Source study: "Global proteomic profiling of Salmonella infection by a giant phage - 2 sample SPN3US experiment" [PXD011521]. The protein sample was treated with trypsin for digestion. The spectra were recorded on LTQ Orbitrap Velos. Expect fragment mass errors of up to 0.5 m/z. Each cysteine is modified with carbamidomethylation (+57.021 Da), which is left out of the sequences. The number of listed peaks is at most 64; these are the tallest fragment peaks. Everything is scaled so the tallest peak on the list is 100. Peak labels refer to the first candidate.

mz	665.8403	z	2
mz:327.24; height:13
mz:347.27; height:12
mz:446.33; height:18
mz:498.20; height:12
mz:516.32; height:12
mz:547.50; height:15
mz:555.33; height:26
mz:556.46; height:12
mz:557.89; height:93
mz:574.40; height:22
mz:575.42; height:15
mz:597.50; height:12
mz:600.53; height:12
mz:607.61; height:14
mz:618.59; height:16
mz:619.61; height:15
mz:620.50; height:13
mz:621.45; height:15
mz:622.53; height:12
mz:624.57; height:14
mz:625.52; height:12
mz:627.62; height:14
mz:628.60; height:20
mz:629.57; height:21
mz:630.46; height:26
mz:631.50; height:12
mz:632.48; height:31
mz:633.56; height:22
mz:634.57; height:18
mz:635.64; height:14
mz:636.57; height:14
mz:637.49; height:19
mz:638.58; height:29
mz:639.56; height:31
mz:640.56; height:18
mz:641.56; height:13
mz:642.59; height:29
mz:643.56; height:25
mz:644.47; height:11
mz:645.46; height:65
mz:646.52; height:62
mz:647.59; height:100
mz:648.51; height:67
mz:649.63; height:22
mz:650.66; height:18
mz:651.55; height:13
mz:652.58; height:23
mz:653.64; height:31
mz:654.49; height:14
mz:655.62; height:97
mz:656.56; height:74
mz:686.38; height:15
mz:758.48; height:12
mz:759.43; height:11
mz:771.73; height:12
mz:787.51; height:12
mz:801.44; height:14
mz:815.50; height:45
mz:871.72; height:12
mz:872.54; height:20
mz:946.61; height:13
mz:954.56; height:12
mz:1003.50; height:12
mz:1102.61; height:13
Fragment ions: {"y11²⁺": 557.89, "y6": 645.46, "y8": 815.50, "b6-H2O": 555.33, "y5": 574.40, "y4": 446.33, "b7": 686.38, "y9": 946.61, "b5-H2O": 498.20, "y7": 758.48, "b5": 516.32, "b6-H2O 13C": 556.46, "b10-H2O": 954.56}
Assignment: ESPAMGIAQSIAR (prob. 0.99)
Modifications: none
Formula: C55H95N17O19S
Precursor mass error: -3.8 ppm
Share of listed intensity explained: 23%
Cleavages seen: 7 of 12